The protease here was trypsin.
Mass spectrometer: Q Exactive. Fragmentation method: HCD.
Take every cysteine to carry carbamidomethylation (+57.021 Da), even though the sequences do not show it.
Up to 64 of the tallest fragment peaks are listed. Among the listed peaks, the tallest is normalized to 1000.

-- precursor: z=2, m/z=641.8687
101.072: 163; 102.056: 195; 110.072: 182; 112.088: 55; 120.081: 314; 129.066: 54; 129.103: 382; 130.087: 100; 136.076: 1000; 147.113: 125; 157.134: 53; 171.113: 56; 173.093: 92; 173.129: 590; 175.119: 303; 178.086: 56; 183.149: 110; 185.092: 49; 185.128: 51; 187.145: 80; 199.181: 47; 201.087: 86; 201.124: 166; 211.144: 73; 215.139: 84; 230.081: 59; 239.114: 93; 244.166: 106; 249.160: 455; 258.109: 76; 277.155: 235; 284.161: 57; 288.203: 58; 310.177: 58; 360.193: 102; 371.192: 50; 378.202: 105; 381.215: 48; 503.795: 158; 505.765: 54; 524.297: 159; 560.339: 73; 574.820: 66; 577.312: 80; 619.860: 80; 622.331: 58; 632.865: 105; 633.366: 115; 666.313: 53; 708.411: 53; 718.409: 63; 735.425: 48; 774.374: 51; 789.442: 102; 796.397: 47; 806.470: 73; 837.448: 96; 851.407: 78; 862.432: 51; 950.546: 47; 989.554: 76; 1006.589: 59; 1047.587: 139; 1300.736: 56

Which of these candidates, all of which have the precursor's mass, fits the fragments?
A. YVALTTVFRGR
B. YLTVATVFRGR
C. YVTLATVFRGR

It is B, YLTVATVFRGR. In terms of matched b and y ions, the counts are 3 for A, 8 for B and 4 for C.

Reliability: 0.99
Annotation: 112.088 [immonium R-17]; 120.081 [immonium F]; 136.076 [immonium Y]; 171.113 [int(VA)]; 173.093 [int(AT)]; 173.129 [int(TV-28)]; 175.119 [y1]; 187.145 [int(LT-28)]; 201.124 [int(TV)]; 215.139 [int(LT)]; 249.160 [a2]; 277.155 [b2]; 360.193 [b3-18]; 378.202 [b3]; 503.795 [y9(2+)]; 560.339 [y10(2+)]; 632.865 [prec-18(2+)]; 633.366 [prec-17(2+)]; 718.409 [y6-17]; 735.425 [y6]; 789.442 [y7-17]; 806.470 [y7]; 989.554 [y9-17]; 1006.589 [y9]